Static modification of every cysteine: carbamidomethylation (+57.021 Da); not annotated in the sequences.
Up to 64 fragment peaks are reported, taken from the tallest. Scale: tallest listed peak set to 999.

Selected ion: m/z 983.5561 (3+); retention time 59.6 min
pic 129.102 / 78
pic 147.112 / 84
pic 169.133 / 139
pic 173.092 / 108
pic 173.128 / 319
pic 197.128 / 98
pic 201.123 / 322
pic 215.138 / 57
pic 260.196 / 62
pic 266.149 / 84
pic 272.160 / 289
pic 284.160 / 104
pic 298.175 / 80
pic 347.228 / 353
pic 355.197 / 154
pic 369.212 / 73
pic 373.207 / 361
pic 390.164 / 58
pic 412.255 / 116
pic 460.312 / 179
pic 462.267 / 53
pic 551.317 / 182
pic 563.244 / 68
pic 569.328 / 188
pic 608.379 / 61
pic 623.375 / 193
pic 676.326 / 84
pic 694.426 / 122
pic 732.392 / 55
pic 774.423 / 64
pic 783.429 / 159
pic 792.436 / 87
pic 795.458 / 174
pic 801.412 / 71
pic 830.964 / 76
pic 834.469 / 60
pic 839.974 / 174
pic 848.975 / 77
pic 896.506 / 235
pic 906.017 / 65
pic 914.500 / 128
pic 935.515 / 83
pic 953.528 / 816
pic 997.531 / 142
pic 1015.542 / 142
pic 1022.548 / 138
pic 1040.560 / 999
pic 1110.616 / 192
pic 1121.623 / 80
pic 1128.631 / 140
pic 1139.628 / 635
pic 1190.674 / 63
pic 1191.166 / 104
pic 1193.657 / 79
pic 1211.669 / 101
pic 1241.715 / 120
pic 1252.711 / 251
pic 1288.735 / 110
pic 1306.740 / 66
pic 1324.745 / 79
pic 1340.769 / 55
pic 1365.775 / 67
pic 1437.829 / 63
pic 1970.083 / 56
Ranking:
1. SIATPVPSVKPEYLTLLVSGTTAYISLK, 0.99
Modified residues: none
Chemical formula: C137H226N30O41
Theoretical neutral mass: 2947.6522 Da
Cleavages seen: 16 of 27
Measured neutral mass: 2947.646 Da
Peak assignments:
y1+	147.112
y2+	260.196
y3+	347.228
y4+	460.312
y5+	623.375
y7+	795.458
y8+	896.506
y9+	953.528
y10+	1040.560
y11+	1139.628
y12+	1252.711
y22++	1190.674
y24++	1288.735
b2+	201.123
b3+	272.160
b4+	373.207
b6+	569.328
b15++	792.436
b16++	848.975
y1-H2O+	129.102
y9-H2O+	935.515
y10-H2O+	1022.548
y11-H2O+	1121.623
b4-H2O+	355.197
b6-H2O+	551.317
b9-H2O+	834.469
b15-H2O++	783.429
b16-H2O++	839.974
a2+	173.128
PV-CO internal	169.133
AT internal	173.092
PV internal	197.128
LT internal	215.138
VPS-H2O internal	266.149
VPS internal	284.160
TPV internal	298.175
ATPV internal	369.212
PEY internal	390.164
PSVK internal	412.255
PVPSVK internal	608.379
y22++ M+1	1191.166

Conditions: Sample: Homo sapiens. The technique used to fragment the peptides was HCD.